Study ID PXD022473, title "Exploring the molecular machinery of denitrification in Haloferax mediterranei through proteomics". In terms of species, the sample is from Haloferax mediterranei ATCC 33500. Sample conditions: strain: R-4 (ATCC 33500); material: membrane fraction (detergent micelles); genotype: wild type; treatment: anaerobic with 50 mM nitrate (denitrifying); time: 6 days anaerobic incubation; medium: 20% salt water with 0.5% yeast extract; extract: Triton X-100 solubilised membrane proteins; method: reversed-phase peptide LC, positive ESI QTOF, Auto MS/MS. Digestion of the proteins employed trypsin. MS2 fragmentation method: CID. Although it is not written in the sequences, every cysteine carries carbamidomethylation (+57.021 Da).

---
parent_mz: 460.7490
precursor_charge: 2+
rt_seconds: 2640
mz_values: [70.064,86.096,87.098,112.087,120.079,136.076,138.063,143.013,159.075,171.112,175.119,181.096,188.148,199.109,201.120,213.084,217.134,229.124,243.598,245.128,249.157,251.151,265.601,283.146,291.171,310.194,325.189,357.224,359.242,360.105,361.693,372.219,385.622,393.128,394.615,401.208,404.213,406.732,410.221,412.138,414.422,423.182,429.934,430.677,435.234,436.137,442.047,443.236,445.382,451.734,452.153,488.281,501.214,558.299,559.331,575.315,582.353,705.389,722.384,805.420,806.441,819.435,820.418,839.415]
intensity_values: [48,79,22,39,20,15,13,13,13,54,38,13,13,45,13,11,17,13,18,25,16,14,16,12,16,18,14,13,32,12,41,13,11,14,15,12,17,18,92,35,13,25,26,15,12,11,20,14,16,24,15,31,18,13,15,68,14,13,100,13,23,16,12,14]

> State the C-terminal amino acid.
That is arginine (R).

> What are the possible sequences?
TPFSEIAR [99%]

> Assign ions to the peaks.
70.06 (P immonium), 86.10 (L/I immonium), 112.09 (R-NH3 immonium), 120.08 (F immonium), 171.11 (a2), 175.12 (y1), 181.10 (b2-H2O), 199.11 (b2), 217.13 (internal-PF-CO), 245.13 (internal-PF), 359.24 (y3), 361.69 (y6²⁺), 410.22 (y7²⁺), 488.28 (y4), 575.32 (y5), 722.38 (y6), 819.44 (y7)

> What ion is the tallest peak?
The ion observed at m/z 722.384 is y6. It represents the last 6 residues (FSEIAR), charge 1+.